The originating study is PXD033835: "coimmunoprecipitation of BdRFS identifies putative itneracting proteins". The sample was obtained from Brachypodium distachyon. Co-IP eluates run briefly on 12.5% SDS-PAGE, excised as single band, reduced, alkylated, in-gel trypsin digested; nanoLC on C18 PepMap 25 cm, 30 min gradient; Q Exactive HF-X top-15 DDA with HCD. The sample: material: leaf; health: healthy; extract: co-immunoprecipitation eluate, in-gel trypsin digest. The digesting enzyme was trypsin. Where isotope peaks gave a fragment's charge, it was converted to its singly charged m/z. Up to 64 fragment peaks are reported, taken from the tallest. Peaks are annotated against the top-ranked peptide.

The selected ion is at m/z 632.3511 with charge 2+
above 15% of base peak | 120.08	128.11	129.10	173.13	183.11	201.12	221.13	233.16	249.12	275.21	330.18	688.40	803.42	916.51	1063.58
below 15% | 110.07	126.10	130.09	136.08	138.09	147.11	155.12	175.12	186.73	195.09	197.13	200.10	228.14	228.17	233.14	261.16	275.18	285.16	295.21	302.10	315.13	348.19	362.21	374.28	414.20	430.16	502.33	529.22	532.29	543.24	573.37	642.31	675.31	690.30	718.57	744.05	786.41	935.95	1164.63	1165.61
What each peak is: 120.08 = imm(F) | 129.10 = y1-H2O | 130.09 = y1-NH3 | 147.11 = y1 | 173.13 = a2 | 183.11 = b2-H2O | 200.10 = int(AQ) | 201.12 = b2 | 221.13 = int(TF-CO) | 228.14 = int(QV) | 228.17 = int(VK) | 233.16 = int(FL-CO) | 249.12 = int(TF) | 261.16 = int(FL) | 275.21 = y2 | 302.10 = int(DDA) | 315.13 = int(DAQ) | 330.18 = b3-H2O | 348.19 = b3 | 374.28 = y3 | 414.20 = int(DAQV) | 430.16 = int(DDAQ) | 502.33 = y4 | 532.29 = y9^2 | 573.37 = y5 | 688.40 = y6 | 803.42 = y7 | 916.51 = y8 | 1063.58 = y9 | 1164.63 = y10
ID: VTFLDDAQVKK
ID confidence: 0.99
Mods: none
Chemical formula: C57H94N14O18
Mass error: +0.5 ppm
Backbone bonds with an ion: 10 of 10
Precursor neutral mass: 1262.688 Da
Residues whose order the peaks leave open: none